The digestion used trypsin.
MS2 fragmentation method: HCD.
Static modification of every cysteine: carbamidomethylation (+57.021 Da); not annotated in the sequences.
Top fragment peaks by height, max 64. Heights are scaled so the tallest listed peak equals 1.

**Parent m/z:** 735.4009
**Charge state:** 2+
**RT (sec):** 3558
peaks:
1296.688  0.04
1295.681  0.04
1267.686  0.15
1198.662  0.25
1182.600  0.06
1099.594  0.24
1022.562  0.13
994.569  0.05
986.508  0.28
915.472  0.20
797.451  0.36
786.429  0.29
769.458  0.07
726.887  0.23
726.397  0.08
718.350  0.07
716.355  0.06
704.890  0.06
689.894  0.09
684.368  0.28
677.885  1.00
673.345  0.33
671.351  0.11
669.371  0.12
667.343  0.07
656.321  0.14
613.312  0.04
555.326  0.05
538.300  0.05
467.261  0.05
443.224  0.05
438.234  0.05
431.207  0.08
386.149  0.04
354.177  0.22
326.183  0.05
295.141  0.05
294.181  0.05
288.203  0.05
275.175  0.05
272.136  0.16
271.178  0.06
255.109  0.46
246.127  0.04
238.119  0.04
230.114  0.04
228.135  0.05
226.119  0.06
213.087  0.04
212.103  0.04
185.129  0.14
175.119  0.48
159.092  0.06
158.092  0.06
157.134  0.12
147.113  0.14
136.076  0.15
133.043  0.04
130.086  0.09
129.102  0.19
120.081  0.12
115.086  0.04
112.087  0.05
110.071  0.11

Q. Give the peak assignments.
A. [(175.119, "y1"), (288.203, "y2"), (673.345, "y5"), (786.429, "y6"), (915.472, "y7"), (986.508, "y8"), (1099.594, "y9"), (1198.662, "y10"), (677.885, "y11 2+"), (272.136, "b2"), (555.326, "b5"), (684.368, "b6"), (797.451, "b7"), (1022.562, "b9"), (1182.600, "b10"), (1295.681, "b11"), (158.092, "y1-NH3"), (271.178, "y2-NH3"), (431.207, "y3-NH3"), (656.321, "y5-NH3"), (669.371, "y11-NH3 2+"), (255.109, "b2-NH3"), (354.177, "b3-NH3"), (467.261, "b4-NH3"), (538.300, "b5-NH3"), (667.343, "b6-NH3"), (769.458, "a7"), (994.569, "a9"), (1267.686, "a11"), (726.397, "parent-H2O 2+"), (726.887, "parent-NH3 2+"), (157.134, "LA-CO internal"), (185.129, "LA internal"), (226.119, "PQ internal"), (386.149, "PQC internal"), (112.087, "imm R-NH3"), (133.043, "imm C(cam)"), (1296.688, "b11 iso1")]

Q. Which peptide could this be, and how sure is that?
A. DRVLAELPQCLR [confident]

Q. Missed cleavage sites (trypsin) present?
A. Missed sites: 1, after R2.

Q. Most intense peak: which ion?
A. The m/z 677.885 peak is y11 2+, meaning the last 11 residues (RVLAELPQCLR), charge 2+.

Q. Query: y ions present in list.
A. y1, y2, y5, y6, y7, y8, y9, y10 and y11.

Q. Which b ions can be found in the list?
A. b2, b5, b6, b7, b9, b10 and b11.